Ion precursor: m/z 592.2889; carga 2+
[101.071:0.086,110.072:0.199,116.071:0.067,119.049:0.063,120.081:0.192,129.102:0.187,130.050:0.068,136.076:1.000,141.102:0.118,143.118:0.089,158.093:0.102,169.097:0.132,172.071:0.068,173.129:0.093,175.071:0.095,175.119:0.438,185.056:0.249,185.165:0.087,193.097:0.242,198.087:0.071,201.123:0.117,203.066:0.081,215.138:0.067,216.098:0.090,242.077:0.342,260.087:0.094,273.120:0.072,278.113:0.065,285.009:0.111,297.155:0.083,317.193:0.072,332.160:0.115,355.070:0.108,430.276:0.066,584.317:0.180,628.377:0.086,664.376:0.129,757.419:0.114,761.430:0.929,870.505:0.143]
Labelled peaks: 136.076 -> imm(Y), 141.102 -> int. PA-CO, 158.093 -> y1-NH3, 169.097 -> int. PA, 175.071 -> a2, 175.119 -> y1, 185.056 -> b2-H2O, 203.066 -> b2, 242.077 -> b3-H2O, 260.087 -> b3, 317.193 -> y3, 332.160 -> int. YPA, 430.276 -> y4, 664.376 -> y6, 761.430 -> y7
Candidate sequences:
#1 DSGYPAYLAAR, near certain
Mods: none
Calculated mass: 1182.5669 Da
Precursor error: -3.1 ppm
Intensity explained: 59%
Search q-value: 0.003
Measured neutral mass: 1182.563 Da
Cleavage: one end was not made by the enzyme
Order not shown by the fragments: D1-S2, A6-Y7

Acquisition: The specimen is from Arabidopsis thaliana. Experimental condition: genotype: FER-GFP transgenic; treatment: FER-GFP pull-down. Enzyme: trypsin. Fragmentation by HCD; spectra measured on Q Exactive Plus.